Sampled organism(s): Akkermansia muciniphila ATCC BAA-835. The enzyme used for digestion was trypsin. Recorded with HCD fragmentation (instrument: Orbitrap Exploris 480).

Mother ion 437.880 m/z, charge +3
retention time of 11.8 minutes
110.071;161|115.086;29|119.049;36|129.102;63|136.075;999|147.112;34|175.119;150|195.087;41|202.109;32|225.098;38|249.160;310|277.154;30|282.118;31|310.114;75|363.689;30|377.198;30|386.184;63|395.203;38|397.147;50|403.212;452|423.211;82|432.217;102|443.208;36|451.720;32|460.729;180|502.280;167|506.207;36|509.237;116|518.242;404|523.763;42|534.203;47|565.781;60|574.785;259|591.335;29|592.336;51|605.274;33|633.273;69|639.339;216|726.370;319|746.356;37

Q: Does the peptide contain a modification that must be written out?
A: No modifications to list.

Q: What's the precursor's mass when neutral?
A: By the relation M = (m/z − 1.00728) × 3, M is 1310.618 Da.

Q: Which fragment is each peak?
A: 175.119: y1 +R, 403.212: y3 +PM, 202.109: y3^2, 502.280: y4 +V, 639.339: y5 +H, 726.370: y6 +S, 363.689: y6^2, 432.217: y7^2 +H, 460.729: y8^2 +G, 518.242: y9^2 +D, 574.785: y10^2 +L, 277.154: b2 +YL, 386.184: y3-17, 423.211: y7-18^2, 451.720: y8-18^2, 509.237: y9-18^2, 565.781: y10-18^2, 249.160: a2, 195.087: internal-GH, 225.098: internal-HS, 282.118: internal-GHS, 310.114: internal-DGH, 397.147: internal-DGHS, 110.071: immonium H, 136.075: immonium Y

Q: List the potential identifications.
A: YLDGHSHVPMR
Confidence: 99%

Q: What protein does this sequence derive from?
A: Putative PAS/PAC sensor protein (Amuc_1516, B2ULF0), residues 84 to 94.

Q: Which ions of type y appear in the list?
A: y1, y3, y4, y5, y6, y7, y8, y9 and y10.